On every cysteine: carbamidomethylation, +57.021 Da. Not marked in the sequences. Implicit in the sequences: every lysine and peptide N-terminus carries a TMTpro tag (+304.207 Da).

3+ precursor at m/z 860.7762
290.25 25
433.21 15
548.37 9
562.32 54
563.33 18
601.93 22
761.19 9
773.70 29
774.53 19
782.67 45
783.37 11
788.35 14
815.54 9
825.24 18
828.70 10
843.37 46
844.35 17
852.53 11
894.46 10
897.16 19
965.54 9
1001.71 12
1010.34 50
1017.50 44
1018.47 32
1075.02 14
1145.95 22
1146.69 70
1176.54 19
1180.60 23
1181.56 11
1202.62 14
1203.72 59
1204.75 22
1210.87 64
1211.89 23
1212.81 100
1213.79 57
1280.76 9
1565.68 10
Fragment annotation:
290.25 y2 +DR
894.46 y5 +GKD
965.54 y6 +A
1180.60 y8 +SQ
782.67 y12^2+
897.16 y14^2+ +ND
1010.34 y16^2+ +PE
1075.02 y17^2+ +E
433.21 b1 +Q
562.32 b2 +E
788.35 b4 +PE
1017.50 b6 +ND
1202.62 b8 +QG
601.93 b8^2+
1145.95 b16^2+
1203.72 b17^2+ +D
773.70 y12-18^2+
563.33 b2 iso1
1018.47 b6 iso1
1181.56 y8 iso1
Assignment: QEPENDQGVVSQAGKDDR, near certain, 99%
Molecular formula: C94[13C]14H176N28[15N]4O40
Explained intensity: 49%
Cleavages seen: 10 of 17
From protein: Death-inducer obliterator 1 (DIDO1, Q9BTC0)
Residues: 217-234
Taxon: Homo sapiens
Precursor neutral mass: 2579.307 Da

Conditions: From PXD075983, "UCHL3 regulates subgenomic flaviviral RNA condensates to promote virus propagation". Species sampled: Homo sapiens. The protease here was trypsin. Instrument: Q Exactive HF; fragmentation: CID. The fragment scans are low resolution (about ±0.5 m/z).